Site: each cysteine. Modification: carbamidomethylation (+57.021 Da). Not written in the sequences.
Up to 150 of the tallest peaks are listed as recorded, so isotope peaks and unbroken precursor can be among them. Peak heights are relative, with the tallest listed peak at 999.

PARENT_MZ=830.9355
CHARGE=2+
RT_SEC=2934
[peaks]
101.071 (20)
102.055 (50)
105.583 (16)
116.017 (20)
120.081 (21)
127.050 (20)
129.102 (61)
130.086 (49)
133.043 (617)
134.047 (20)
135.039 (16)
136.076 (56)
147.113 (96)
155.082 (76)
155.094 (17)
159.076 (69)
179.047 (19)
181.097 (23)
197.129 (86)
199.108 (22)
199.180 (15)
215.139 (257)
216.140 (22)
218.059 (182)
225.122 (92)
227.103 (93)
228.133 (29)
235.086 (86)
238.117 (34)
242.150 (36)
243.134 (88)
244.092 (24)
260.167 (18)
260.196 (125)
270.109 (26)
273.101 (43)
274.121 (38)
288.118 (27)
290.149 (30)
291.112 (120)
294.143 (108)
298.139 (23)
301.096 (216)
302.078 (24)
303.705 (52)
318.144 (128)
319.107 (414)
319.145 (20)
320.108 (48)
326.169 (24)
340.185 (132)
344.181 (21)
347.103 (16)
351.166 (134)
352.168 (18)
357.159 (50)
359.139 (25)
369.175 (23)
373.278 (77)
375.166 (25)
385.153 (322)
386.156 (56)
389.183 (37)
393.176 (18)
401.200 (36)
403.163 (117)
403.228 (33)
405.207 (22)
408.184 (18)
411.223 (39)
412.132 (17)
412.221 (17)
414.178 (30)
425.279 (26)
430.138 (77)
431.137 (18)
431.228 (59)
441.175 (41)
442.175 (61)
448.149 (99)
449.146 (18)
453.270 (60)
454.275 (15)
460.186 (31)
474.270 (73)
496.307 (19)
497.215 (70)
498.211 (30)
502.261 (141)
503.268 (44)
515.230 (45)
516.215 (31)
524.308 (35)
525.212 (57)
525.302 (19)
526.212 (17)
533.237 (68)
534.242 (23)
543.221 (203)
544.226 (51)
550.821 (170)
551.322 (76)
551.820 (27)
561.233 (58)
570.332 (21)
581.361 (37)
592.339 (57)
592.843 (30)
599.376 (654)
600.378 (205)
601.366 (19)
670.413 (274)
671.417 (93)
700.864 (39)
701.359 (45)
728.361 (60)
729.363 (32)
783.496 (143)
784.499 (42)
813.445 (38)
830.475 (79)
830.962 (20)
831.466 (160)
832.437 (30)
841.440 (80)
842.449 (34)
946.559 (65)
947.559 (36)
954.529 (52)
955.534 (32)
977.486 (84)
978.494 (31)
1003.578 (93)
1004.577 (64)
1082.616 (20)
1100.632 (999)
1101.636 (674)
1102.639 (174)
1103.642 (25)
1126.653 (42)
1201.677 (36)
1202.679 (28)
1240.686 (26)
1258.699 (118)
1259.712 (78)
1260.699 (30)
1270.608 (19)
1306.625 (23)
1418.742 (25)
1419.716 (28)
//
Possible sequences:
- ELCGTPGYLAPEILK, 99%
Chemical formula: C75H121N17O23S; Calculated monoisotopic mass: 1659.8542 Da; Intensity explained: 73%; Bonds covered: 12 of 14; Protein match: Phosphorylase b kinase gamma catalytic chain, liver/testis isoform (PHKG2, P15735); Location: 186-200; Precursor neutral mass: 1659.856 Da; Residues whose order the peaks leave open: E1-L2, P11-E12
Peak labels: 1100.632 y10, 1101.636 y10 iso1, 599.376 y5, 133.043 immonium C(cam), 319.107 int. CGT, 385.153 b3-H2O, 670.413 y6, 215.139 a2, 301.096 int. CGT-H2O, 600.378 y5 iso1, 543.221 b5-H2O, 218.059 int. CG, 1102.639 y10 iso2, 550.821 y10++, 783.496 y7, 340.185 int. PEI, 318.144 int. PGY, 260.196 y2, 1258.699 y12, 403.163 b3, 147.113 y1, 671.417 y6 iso1, 1003.578 y9, 227.103 int. PE, 225.122 b2-H2O, 243.134 b2, 1259.712 y12 iso1, 373.278 y3, 551.322 y10++ iso1, 155.082 int. PG, 159.076 int. GT, 533.237 a5, 946.559 y8, 1004.577 y9 iso1, 442.175 b4-H2O, 129.102 y1-H2O, 453.270 int. PEIL, 431.228 int. PGYL, 561.233 b5, 592.339 y11-H2O++, 136.076 immonium Y, 386.156 b3-H2O iso1, 544.226 b5-H2O iso1, 102.055 a1, 130.086 y1-NH3, 320.108 int. CGT iso1, 701.359 y13-NH3++, 784.499 y7 iso1, 411.223 int. LAPE, 700.864 y13-H2O++, 274.121 int. LC, 581.361 y5-H2O, 1201.677 y11, 947.559 y8 iso1, 460.186 b4, 592.843 y11-H2O++ iso1, 1202.679 y11 iso1, 551.820 y10++ iso2, 1240.686 y12-H2O, 1418.742 y13, 375.166 a3, 1103.642 y10 iso3, 534.242 a5 iso1, 181.097 int. TP-H2O, 298.139 int. APE, 216.140 a2 iso1, 199.108 int. TP, 134.047 immonium C(cam) iso1, 1082.616 y10-H2O, 319.145 int. PGY iso1, 454.275 int. PEIL iso1

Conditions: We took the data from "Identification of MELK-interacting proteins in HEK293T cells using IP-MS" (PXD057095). The sample under study is from Homo sapiens. Sample details: strain: HEK293T; material: cell lysate; extract: anti-FLAG immunoprecipitate, 3×FLAG peptide eluate; time: 48 h after transfection. The protease used was trypsin. Spectra were acquired by HCD fragmentation; the instrument was Q Exactive HF.